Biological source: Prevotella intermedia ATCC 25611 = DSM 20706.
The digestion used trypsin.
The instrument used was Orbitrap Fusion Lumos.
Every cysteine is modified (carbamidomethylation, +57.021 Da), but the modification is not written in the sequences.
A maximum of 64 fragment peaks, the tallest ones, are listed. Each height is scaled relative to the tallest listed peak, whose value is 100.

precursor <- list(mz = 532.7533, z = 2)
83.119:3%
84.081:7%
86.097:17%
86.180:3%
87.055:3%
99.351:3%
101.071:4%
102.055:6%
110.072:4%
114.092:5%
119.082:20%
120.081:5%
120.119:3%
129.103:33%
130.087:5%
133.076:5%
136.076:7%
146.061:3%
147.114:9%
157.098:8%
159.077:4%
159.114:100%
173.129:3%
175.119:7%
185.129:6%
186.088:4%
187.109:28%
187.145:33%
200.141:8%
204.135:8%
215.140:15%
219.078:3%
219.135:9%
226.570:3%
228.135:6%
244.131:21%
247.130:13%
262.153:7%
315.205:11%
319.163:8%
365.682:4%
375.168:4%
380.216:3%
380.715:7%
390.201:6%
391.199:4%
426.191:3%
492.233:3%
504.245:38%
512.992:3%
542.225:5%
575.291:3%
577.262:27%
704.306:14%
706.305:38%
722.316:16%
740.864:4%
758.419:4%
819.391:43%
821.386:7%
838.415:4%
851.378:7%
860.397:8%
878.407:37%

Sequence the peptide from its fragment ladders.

From precursor m/z 532.7533 and charge 2+, the neutral mass comes to 1063.492 Da.

The y series is read from the C-terminus and starts from water plus a proton (19.018):
y1 147.114: +128.096 = K
y2 204.135: +57.021 = G
y3 319.163: +115.028 = D
y4 390.201: +71.038 = A
y5 504.245: +114.044 = N
y 722.316: +218.071 = a gap, perhaps A + M(+15.99), or M + S
y 821.386: +99.070 = V
y 878.407: +57.021 = G
From the end of the y ladder to the whole peptide (MH+): 186.09 = a gap, perhaps W, or S + V

b series, N-terminal residue first, counted from a proton (1.007):
b2 187.109: +186.102 = a gap, perhaps S + V
b3 244.131: +57.022 = G

Result: <186.102>GV<218.071>NADGK, incomplete where a mass is shown.

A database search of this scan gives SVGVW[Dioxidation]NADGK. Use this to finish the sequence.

186.102: SV, 186.100 by calculation
218.071: W[Dioxidation], 218.069 by calculation
The whole peptide comes to 1063.493 Da, against 1063.492 measured.

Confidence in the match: strong
Fragment annotation: 84.081 (imm K-NH3), 87.055 (imm N), 129.103 (y1-H2O), 130.087 (y1-NH3), 147.114 (y1), 157.098 (internal VG), 159.114 (a2), 186.088 (internal NA), 187.109 (b2), 204.135 (y2), 244.131 (b3), 319.163 (y3), 375.168 (internal GVW[Dioxidation]), 390.201 (y4), 504.245 (y5), 704.306 (y6-H2O), 722.316 (y6), 821.386 (y7), 860.397 (y8-H2O), 878.407 (y8)